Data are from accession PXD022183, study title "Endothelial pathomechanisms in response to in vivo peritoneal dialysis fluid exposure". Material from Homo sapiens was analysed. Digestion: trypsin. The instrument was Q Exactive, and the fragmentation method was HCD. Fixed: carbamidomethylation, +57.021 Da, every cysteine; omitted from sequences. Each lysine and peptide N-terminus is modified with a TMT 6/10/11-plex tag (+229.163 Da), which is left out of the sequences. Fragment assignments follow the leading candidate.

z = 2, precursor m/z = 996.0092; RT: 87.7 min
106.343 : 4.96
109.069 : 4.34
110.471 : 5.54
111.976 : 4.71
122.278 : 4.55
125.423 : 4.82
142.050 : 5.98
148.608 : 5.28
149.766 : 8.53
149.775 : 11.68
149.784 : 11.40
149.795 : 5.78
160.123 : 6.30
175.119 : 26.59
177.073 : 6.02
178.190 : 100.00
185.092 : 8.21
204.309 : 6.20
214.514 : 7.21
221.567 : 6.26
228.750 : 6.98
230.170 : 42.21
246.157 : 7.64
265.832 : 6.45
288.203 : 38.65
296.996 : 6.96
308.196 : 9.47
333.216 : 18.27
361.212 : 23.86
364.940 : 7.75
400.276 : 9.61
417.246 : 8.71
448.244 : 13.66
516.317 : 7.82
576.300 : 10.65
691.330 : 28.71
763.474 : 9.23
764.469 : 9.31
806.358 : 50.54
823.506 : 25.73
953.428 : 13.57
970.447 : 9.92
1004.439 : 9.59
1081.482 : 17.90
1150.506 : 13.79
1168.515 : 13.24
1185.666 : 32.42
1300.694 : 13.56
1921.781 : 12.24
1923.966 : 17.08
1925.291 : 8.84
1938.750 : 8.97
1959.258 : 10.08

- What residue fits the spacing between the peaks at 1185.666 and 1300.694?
  The gap equals 115.028 and corresponds to aspartate (D), which has a residue mass of 115.027.

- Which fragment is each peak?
  175.119 y1, 288.203 y2, 417.246 y3, 516.317 y4, 823.506 y7, 1185.666 y10, 1300.694 y11, 361.212 b1, 448.244 b2, 576.300 b3, 691.330 b4, 806.358 b5, 953.428 b6, 1081.482 b7, 1168.515 b8, 1150.506 b8-H2O, 333.216 a1, 185.092 internal-SP, 308.196 internal-PPI, 230.170 whole tag

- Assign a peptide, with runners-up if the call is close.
  1. MSQDDFQSPPIVELR [high, 99%]